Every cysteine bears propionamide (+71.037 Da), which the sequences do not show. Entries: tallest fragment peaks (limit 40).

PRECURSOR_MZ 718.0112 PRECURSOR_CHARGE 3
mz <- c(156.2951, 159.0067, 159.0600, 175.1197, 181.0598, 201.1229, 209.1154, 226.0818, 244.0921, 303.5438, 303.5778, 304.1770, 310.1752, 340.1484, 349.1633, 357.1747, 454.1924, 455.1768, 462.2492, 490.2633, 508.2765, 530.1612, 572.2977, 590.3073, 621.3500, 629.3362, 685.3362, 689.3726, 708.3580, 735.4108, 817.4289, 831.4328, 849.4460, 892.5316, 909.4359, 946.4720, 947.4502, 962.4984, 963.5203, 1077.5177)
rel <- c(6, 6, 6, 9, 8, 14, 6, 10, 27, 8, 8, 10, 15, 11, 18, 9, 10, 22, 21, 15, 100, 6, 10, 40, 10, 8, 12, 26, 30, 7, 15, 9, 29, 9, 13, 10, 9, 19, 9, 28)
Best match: FRPIDTTMDEEQVQLCR
Reliability: 99%
Molecular formula: C90H146N26O31S2
Monoisotopic mass: 2151.0089 Da
Mass error: +1.3 ppm
Share of listed intensity explained: 33%
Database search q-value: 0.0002
Protein: Calcineurin B homologous protein 3 (TESC, A0AAA9RW98)
Organism: Bos taurus
Precursor neutral mass: 2151.012 Da
Identified fragments: y1+ 175.1197; b2+ 304.1770; y2+ 349.1633; int EQV 357.1747; y3+ 462.2492; y4-H2O+ 572.2977; y4+ 590.3073; b5+ 629.3362; y5+ 689.3726; y6+ 817.4289; b7+ 831.4328; y7+ 946.4720; b9+ 1077.5177

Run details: This one is from Bos taurus. Experimental condition: strain: German Holstein; material: kidney cortex and medulla; medium: total mixed ration, 15% crude protein. Proteins were proteolysed with trypsin. Tandem mass spectra were obtained on Q Exactive HF.